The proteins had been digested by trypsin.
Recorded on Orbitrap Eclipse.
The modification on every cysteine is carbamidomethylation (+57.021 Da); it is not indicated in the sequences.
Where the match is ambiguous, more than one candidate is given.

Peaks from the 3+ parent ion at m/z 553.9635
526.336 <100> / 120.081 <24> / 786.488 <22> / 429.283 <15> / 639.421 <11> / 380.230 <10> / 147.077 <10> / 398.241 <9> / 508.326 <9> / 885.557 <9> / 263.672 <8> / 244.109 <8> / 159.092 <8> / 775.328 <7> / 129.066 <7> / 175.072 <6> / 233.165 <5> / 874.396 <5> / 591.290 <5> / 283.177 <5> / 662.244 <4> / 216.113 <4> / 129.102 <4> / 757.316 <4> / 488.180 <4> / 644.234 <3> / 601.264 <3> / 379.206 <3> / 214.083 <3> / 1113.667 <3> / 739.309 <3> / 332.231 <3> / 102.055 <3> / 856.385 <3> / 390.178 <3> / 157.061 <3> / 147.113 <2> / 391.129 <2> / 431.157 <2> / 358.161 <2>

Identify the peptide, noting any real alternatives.
1. SSGWEDLVFIPPGKK	99%

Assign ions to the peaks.
147.113 is y1, 332.231 is y3, 429.283 is y4, 526.336 is y5, 263.672 is y5²⁺, 639.421 is y6, 786.488 is y7, 885.557 is y8, 1113.667 is y10, 175.072 is b2, 662.244 is b6, 775.328 is b7, 874.396 is b8, 129.102 is y1-H2O, 157.061 is b2-H2O, 214.083 is b3-H2O, 644.234 is b6-H2O, 757.316 is b7-H2O, 856.385 is b8-H2O, 147.077 is a2, 216.113 is int GW-CO, 244.109 is int GW, 283.177 is int PGK, 358.161 is int EDL, 380.230 is int PPGK, 431.157 is int WED, 488.180 is int GWED, 102.055 is Imm-E, 120.081 is Imm-F, 159.092 is Imm-W

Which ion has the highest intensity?
Peak at m/z 526.336, assigned y5: the last 5 residues (PPGKK), charge 1+.

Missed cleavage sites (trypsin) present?
Total missed: 1 (after K14).